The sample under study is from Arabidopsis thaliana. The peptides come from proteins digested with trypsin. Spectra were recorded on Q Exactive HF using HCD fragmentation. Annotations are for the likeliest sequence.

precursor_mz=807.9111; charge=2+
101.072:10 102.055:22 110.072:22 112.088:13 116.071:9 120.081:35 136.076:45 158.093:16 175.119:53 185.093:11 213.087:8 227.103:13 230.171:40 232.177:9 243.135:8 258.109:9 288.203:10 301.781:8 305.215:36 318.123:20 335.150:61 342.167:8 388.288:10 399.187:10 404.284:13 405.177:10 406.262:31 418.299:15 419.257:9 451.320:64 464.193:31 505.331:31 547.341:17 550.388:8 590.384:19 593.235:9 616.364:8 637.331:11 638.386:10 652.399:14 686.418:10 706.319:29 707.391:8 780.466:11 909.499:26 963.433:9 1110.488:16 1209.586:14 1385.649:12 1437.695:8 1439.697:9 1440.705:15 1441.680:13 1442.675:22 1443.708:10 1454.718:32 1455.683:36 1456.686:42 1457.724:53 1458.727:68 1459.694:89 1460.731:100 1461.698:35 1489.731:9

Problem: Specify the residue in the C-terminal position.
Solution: R, arginine.

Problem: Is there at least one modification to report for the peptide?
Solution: Yes, modified as follows: a TMTpro tag on the N-terminus and carbamidomethylation on C9.

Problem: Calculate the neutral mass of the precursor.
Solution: 1613.808 Da, the result of (m/z minus 1.00728) times 2.

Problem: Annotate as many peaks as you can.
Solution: y(2) 335.150 | y(1) 175.119 | cleaved tag 305.215 | Imm-F 120.081 | y(3) 464.193 | b(1) 406.262 | b(2) 505.331 | y(5) 706.319 | b(5) 909.499 | Imm-E 102.055 | y(2)-NH3 318.123 | y(8) 1110.488 | y(1)-NH3 158.093 | b(9) 1440.705 | b(3) 652.399 | Imm-R-NH3 112.088 | b(4) 780.466 | Imm-Q 101.072 | FQE internal 405.177 | y(4) 593.235

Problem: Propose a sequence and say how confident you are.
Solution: (tmtpro)-TVFQELEEC(cam)R (99%)

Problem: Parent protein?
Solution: EMB2765 (AXX17_At2g35650, A0A178VV92), residues 1064 to 1073; the same sequence is also encoded elsewhere (other genes: 4).

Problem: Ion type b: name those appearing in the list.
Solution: b1, b2, b3, b4, b5 and b9.